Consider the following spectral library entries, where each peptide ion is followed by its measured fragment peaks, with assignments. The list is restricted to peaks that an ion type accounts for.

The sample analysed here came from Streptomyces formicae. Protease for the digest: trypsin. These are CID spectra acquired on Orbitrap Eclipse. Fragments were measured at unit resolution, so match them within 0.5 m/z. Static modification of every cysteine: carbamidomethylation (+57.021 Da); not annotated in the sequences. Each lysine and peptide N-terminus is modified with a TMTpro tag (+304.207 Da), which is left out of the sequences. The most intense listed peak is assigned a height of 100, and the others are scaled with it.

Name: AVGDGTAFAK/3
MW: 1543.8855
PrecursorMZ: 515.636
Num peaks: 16
335.2 25 y3(2+)
403.3 10 b6(2+)
429.8 79 b7-H2O(2+)
438.7 79 b7(2+)
451.3 93 y1
452.3 11 y1+i
503.3 19 b8-H2O(2+)
509.7 17 prec-H2O(3+)
522.4 64 y2
523.4 11 y2+i
547.8 100 b9(2+)
669.4 35 y3
670.3 11 y3+i
805.4 6 b6
876.5 40 b7
877.5 9 b7+i
P(correct): 0.99